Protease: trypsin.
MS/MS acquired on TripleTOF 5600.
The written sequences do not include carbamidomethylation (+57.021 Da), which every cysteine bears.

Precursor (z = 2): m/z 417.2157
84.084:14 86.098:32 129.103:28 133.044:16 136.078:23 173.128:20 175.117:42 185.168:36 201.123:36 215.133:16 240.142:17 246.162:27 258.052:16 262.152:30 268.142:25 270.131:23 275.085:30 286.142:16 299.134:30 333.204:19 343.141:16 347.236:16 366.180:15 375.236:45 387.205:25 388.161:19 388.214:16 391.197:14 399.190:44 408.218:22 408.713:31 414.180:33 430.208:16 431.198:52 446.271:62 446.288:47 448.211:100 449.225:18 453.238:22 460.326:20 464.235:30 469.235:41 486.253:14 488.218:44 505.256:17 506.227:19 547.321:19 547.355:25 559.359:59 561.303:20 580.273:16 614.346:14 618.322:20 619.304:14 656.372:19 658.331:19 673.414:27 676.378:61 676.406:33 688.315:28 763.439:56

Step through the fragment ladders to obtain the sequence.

The precursor m/z of 417.2157 at charge 2+ translates to a neutral mass of 832.417 Da.

Here is the y series, read from the C-terminus and starting from water plus a proton (19.018):
y1 175.117: +156.099 = R
y2 262.152: +87.035 = S
y3 375.236: +113.084 = L/I
y4 446.271: +71.035 = A
y5 559.359: +113.088 = L/I
Between the last y ion and the whole peptide (MH+): 274.07 = a gap consistent with C(+57.02) + N

Here is the b series, read from the N-terminus and starting from a proton (1.007):
b2 275.085: +274.078 = a gap consistent with C(+57.02) + N
b3 388.161: +113.076 = L/I

Together the steps give [274.078]LALSR, with each open stretch written as its mass. Any L could be I.

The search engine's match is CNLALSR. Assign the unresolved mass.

C[Carbamidomethyl]N weighs 274.074, for the gap of 274.078.
Peptide mass: 832.423 Da (calculated).

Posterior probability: 98%
Annotation: {"175.117": "y1", "262.152": "y2", "375.236": "y3", "446.271": "y4", "559.359": "y5", "275.085": "b2", "388.161": "b3", "656.372": "y6-NH3", "258.052": "b2-NH3", "133.044": "a1", "408.218": "prec-H2O++", "408.713": "prec-NH3++", "86.098": "imm. L/I"}